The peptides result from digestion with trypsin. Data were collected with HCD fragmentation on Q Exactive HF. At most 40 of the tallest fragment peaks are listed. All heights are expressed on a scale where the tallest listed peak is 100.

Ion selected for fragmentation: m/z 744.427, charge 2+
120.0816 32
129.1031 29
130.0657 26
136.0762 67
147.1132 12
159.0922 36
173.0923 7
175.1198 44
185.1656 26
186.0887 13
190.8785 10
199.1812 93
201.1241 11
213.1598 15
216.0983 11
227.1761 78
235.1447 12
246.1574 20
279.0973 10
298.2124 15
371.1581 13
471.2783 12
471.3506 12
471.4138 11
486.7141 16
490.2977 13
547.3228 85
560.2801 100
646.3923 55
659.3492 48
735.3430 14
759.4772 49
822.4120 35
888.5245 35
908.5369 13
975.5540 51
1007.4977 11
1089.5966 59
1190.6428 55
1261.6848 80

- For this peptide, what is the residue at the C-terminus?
  R (arginine).

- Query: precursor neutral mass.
  M = (m/z − 1.00728) × 2 = 1486.839 Da.

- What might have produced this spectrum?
  ILATNSELVGTLTR
Match confidence: firm

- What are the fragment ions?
  y1 +R at 175.1198, y4 +TLT at 490.2977, y5 +G at 547.3228, y6 +V at 646.3923, y7 +L at 759.4772, y8 +E at 888.5245, y9 +S at 975.5540, y10 +N at 1089.5966, y11 +T at 1190.6428, y12 +A at 1261.6848, b2 +IL at 227.1761, b3 +A at 298.2124, a2 at 199.1812, int AT at 173.0923, int LV-CO at 185.1656, int LV at 213.1598, int TN at 216.0983

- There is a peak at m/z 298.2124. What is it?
  m/z 298.2124 = b3; the first 3 residues (ILA), charge 1+.

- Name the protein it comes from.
  Transcription initiation factor TFIID subunit 4 (TAF4, O00268), residues 852 to 865.

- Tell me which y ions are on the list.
  y1, y4, y5, y6, y7, y8, y9, y10, y11 and y12.

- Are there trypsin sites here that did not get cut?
  The peptide contains none.